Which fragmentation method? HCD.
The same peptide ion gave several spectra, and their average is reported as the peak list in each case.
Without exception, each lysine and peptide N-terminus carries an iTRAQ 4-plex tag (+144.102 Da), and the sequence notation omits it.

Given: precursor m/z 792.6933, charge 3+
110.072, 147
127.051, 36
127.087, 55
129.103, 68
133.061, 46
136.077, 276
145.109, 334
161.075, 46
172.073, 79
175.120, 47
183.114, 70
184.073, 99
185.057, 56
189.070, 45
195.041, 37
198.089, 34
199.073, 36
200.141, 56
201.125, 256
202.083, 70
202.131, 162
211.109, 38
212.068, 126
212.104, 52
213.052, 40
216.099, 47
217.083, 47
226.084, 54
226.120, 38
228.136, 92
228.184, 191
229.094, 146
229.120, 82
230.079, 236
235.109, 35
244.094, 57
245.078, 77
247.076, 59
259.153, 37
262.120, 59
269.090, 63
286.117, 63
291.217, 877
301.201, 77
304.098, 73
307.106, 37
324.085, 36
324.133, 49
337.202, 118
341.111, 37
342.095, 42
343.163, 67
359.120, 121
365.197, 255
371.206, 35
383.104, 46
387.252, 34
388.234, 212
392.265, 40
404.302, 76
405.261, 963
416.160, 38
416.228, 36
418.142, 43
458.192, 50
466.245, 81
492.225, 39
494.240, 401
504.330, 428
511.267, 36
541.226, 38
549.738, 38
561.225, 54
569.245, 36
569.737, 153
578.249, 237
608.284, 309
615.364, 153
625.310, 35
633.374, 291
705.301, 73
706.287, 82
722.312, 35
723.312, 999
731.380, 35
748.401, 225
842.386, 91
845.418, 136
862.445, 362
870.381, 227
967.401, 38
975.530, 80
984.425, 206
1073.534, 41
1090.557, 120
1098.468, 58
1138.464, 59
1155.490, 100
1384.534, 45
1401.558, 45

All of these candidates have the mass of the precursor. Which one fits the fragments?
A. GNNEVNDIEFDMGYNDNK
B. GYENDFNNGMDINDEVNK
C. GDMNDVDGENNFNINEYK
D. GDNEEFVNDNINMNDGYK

GYENDFNNGMDINDEVNK, candidate B.

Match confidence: 99%
Peaks accounted for: immonium Y = 136.08, whole tag = 145.11, internal-GM-CO = 161.08, internal-NG = 172.07, internal-GM = 189.07, internal-IN-CO = 200.14, internal-DI-CO = 201.13, internal-ND-CO = 202.08, b1 = 202.13, internal-EN-CO = 216.10, internal-DE-CO = 217.08, internal-EN-H2O = 226.08, internal-IN = 228.14, internal-NN = 229.09, internal-DI = 229.12, internal-ND = 230.08, internal-EN = 244.09, internal-DE = 245.08, internal-MD = 247.08, internal-FN = 262.12, internal-NNG = 286.12, y1 = 291.22, internal-GMD = 304.10, a2 = 337.20, internal-END-H2O = 341.11, internal-DIN = 343.16, internal-END = 359.12, b2 = 365.20, y2-H2O = 387.25, y2-NH3 = 388.23, y2 = 405.26, internal-NGMD = 418.14, internal-DIND = 458.19, a3 = 466.25, b3 = 494.24, y3 = 504.33, b4 = 608.28, y4-H2O = 615.36, y4 = 633.37, b5-H2O = 705.30, b5-NH3 = 706.29, b5 = 723.31, y5-NH3 = 731.38, y5 = 748.40, a6 = 842.39, y6-NH3 = 845.42, y6 = 862.45, b6 = 870.38, b7-NH3 = 967.40, y7 = 975.53, b7 = 984.43, y8-NH3 = 1073.53, y8 = 1090.56, b8 = 1098.47, b9-NH3 = 1138.46, b9 = 1155.49, b11-NH3 = 1384.53, b11 = 1401.56